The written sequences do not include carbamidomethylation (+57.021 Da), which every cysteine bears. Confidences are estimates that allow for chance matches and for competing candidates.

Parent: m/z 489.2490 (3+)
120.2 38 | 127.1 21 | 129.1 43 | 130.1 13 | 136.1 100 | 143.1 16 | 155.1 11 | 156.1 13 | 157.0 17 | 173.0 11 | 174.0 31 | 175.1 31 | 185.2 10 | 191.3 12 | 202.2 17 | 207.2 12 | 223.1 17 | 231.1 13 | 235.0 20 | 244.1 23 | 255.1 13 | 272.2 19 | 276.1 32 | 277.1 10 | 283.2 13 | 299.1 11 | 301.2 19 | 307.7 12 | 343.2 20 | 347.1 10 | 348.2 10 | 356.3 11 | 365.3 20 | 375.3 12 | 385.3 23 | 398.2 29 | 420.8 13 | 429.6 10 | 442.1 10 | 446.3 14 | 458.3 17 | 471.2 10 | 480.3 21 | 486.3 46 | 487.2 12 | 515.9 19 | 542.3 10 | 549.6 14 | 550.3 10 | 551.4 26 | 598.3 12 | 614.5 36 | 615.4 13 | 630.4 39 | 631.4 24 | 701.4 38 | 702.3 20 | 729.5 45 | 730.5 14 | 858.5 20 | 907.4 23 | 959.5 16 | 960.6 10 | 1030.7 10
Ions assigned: y1 +R (175.1), y2 +P (272.2), y3 +L (385.3), y4 +T (486.3), y5 +K (614.5), y5²⁺ (307.7), y6 +N(deam) (729.5), y6²⁺ (365.3), y7 +E (858.5), y8 +T (959.5), y8²⁺ (480.3), y9 +A (1030.7), y9²⁺ (515.9), y10²⁺ +A (551.4), b2 +NS (202.2), y2-NH3 (255.1), b3-H2O (347.1), b3-NH3 (348.2), a2 (174.0), immonium Y (136.1), y4 13C (487.2), y5 13C (615.4), y6 13C (730.5), y8 13C (960.6)
First choice: NSYAATEN(deam)KTLPR
Confidence: very strong, 98%
PTMs: deamidation on N8
Molecular formula: C62H100N18O23
Monoisotopic mass: 1464.7209 Da
Error: +2.9 ppm
Explained intensity: 45%
Bonds covered: 11 of 12
Observed mass: 1464.725 Da
Residues the ladder does not order: N1-S2

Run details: This one is from Sus scrofa domesticus. Sample conditions: strain: Yorkshire; material: seminal plasma extracellular vesicles; extract: ultracentrifugation-isolated vesicles, urea lysis, FASP trypsin digest. The digestion used trypsin. Instrument: Orbitrap Fusion; fragmentation: HCD. Low-resolution MS/MS; allow 0.5 m/z on fragment masses.